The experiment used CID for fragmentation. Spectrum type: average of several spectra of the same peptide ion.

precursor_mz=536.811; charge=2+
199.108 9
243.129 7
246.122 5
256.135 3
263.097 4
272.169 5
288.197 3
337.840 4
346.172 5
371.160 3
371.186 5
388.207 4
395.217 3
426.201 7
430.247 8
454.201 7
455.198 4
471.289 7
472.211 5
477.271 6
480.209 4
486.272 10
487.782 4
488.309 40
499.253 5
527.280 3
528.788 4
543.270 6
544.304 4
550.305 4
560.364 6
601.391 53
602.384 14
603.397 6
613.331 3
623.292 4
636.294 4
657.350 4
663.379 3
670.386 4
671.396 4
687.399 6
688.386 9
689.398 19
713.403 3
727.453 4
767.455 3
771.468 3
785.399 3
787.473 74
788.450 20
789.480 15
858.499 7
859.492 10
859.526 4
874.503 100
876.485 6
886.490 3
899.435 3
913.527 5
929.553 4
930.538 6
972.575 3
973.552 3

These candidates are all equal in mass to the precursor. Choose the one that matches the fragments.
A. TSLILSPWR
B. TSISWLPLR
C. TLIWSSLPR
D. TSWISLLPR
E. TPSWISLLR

TPSWISLLR, labeled E. The matched b and y ions number 2 for A, 5 for B, 4 for C, 3 for D and 9 for E.

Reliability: 0.99
Peak labels: 199.11 -> b2 | 288.20 -> y2 | 371.16 -> int(PSW) | 454.20 -> b4-18 | 455.20 -> b4-18+i | 471.29 -> y4-17 | 472.21 -> b4 | 477.27 -> y8-18(2+) | 486.27 -> y8(2+) | 488.31 -> y4 | 601.39 -> y5 | 785.40 -> b7 | 787.47 -> y6 | 874.50 -> y7